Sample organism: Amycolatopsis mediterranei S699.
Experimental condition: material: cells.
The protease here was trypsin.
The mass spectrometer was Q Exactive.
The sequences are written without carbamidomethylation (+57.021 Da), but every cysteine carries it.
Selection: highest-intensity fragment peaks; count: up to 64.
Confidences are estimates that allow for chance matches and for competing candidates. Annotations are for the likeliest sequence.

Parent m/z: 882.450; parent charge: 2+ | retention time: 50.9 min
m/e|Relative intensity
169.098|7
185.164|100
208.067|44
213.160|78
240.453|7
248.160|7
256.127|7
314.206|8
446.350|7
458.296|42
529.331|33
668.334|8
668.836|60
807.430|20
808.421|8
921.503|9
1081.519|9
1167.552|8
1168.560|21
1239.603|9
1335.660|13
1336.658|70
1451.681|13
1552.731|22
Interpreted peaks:
248.160: y2+ +TK
458.296: y4+ +PL
529.331: y5+ +A
807.430: y7+ +YD
1335.660: y12+
668.334: y12++
213.160: b2+ +IV
314.206: b3+ +T
185.164: a2+
169.098: int PA
256.127: int PAS
Proposed sequence: IVTDPASCIYDAPLTK
Conf.: almost certain
Chemical formula: C78H126N18O26S
Calculated monoisotopic mass: 1762.8811 Da
Explained intensity: 53%
Bonds covered: 7 of 15
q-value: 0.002
Protein: Glyceraldehyde-3-phosphate dehydrogenase (RAM_14220, A0A9R0NVE4)
Residues: 285-300
Observed mass: 1762.885 Da